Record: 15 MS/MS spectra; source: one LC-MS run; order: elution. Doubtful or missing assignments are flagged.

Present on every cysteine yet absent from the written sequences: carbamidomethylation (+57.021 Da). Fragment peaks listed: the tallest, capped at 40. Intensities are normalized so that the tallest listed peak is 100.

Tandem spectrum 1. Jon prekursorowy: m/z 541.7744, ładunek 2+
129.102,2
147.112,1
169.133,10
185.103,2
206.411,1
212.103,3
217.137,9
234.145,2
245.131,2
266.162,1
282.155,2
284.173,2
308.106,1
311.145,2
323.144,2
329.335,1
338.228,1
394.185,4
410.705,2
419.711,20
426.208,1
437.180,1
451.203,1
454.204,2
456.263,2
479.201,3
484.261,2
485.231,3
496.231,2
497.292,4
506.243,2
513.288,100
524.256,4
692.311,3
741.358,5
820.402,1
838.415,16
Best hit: LMPSNQQHK
Probability correct: 0.90
Elemental formula: C45H75N15O14S
Intensity explained: 32%
Bonds covered: 5 of 8
Matched peaks:
mz,ion
147.112,y(1)
284.173,y(2)
741.358,y(6)
838.415,y(7)
419.711,y(7)^2+
485.231,y(8)^2+
245.131,b(2)
129.102,y(1)-H2O
266.162,y(2)-H2O
820.402,y(7)-H2O
410.705,y(7)-H2O^2+
217.137,a(2)
394.185,internal QQH
692.311,internal PSNQQH

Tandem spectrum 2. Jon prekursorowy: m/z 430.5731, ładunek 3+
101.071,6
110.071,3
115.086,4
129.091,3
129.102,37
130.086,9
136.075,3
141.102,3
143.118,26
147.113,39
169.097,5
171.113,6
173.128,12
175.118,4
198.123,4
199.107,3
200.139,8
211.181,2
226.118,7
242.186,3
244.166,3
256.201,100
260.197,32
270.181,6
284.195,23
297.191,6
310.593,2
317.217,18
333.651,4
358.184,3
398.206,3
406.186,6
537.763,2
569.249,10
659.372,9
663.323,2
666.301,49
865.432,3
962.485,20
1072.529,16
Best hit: unassigned

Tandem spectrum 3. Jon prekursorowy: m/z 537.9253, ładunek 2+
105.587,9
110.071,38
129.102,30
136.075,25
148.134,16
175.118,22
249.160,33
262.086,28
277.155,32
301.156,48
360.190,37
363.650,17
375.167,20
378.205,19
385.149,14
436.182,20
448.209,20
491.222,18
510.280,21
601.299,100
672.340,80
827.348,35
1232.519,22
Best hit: unassigned

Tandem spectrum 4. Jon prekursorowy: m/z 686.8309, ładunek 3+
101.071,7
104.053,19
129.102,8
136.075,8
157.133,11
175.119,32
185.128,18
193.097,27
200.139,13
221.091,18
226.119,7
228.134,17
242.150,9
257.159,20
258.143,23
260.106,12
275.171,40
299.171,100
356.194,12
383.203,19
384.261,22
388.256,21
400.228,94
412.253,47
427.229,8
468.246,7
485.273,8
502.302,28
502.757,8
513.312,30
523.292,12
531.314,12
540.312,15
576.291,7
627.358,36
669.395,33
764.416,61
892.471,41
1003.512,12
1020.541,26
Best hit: no confident match

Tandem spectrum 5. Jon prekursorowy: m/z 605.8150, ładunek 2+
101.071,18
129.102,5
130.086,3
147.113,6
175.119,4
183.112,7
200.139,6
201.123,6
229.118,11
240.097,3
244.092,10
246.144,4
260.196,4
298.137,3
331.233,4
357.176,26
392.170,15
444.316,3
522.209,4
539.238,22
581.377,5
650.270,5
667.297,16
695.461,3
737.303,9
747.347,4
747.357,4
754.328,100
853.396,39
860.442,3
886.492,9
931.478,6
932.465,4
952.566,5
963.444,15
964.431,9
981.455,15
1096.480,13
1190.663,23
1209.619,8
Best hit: unidentified

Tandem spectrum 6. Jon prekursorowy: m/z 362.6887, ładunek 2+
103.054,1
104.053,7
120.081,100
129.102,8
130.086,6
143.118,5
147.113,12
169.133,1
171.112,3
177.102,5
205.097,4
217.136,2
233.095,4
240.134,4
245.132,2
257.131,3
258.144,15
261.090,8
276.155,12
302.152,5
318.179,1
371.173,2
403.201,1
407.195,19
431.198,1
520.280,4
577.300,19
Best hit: unidentified

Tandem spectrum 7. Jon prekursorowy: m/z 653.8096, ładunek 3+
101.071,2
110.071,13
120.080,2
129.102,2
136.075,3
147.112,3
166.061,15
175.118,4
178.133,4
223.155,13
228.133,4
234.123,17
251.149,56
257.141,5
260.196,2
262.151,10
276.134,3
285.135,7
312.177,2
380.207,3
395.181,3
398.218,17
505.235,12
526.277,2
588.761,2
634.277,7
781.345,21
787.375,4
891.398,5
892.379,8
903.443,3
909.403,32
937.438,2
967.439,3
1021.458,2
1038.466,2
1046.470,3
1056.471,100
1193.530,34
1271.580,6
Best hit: none found

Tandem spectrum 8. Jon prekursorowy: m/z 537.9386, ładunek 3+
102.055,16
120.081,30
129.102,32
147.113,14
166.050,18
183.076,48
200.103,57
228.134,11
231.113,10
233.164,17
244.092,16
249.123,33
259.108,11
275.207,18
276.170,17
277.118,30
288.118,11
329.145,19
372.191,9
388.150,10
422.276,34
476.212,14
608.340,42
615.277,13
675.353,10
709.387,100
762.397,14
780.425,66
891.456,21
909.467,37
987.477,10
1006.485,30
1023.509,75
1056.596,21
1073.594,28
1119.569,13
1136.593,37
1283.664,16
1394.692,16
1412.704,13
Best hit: QAEEFLNAVFCRK
Probability correct: 0.35
Not ruled out: something unlisted (0.65)
Matched peaks:
mz,ion
147.113,y(1)
709.387,y(5)
780.425,y(6)
1283.664,y(10)
1412.704,y(11)
200.103,b(2)
329.145,b(3)
129.102,y(1)-H2O
1394.692,y(11)-H2O
183.076,b(2)-NH3
102.055,immonium E
120.081,immonium F

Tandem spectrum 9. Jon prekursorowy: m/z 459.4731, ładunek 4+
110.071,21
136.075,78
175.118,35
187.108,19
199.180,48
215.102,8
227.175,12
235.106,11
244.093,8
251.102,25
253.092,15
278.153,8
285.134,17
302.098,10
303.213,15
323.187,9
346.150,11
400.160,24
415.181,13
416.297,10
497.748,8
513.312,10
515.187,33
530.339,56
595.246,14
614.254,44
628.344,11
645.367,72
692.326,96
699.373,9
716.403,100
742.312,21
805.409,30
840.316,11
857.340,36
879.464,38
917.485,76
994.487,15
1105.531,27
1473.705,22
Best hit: unidentified

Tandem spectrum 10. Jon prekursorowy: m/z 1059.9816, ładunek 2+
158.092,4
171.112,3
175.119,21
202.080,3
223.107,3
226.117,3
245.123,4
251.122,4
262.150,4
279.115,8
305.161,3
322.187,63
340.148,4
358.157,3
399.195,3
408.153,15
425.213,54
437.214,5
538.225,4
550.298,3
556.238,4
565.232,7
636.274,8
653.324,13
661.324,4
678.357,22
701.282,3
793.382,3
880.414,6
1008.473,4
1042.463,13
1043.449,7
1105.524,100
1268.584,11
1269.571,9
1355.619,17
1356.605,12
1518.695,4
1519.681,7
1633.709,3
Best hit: not identified

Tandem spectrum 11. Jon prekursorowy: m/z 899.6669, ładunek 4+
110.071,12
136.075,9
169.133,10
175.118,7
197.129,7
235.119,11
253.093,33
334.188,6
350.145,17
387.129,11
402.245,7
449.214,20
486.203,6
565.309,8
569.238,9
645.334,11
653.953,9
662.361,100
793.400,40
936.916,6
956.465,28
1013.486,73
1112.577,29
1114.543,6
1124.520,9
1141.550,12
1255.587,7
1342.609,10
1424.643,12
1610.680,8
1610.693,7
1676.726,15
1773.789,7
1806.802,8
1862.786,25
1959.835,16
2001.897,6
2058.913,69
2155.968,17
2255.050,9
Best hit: unidentified

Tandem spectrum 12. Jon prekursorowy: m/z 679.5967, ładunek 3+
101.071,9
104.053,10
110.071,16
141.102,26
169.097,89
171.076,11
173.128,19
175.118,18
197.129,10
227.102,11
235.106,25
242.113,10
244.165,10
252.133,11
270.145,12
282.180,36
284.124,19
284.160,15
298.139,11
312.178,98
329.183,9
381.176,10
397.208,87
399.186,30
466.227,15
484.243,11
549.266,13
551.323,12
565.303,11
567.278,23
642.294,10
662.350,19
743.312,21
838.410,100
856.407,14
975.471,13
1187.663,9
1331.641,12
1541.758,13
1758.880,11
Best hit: unidentified

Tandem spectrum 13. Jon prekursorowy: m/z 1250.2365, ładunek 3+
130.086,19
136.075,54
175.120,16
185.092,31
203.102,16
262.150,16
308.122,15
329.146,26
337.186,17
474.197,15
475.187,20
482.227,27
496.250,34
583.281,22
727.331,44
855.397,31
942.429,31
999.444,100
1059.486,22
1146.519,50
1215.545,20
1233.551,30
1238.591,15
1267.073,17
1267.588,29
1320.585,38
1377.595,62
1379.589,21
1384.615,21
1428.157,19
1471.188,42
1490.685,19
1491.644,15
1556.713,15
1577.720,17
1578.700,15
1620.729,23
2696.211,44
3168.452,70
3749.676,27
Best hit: not identified

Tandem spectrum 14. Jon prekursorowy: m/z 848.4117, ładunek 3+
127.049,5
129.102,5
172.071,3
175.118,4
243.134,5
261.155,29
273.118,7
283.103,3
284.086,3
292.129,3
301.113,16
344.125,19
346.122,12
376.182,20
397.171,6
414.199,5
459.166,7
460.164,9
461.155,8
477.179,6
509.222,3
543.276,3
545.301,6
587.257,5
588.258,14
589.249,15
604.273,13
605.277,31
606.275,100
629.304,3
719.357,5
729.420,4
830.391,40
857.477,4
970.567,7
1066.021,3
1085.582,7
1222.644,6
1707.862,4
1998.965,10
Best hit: no confident match

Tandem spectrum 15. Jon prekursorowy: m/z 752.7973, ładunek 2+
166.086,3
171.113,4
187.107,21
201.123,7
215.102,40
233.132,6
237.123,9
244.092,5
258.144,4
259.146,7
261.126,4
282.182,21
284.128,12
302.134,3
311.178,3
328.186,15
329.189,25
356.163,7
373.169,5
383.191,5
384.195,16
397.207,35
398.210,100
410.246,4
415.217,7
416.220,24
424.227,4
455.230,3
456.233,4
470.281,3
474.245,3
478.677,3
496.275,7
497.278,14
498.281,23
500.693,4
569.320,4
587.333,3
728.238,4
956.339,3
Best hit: no confident match

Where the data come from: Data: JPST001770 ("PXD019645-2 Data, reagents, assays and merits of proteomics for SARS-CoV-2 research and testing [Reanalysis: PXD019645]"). The protease here was trypsin. The spectra were recorded on Orbitrap Fusion Lumos.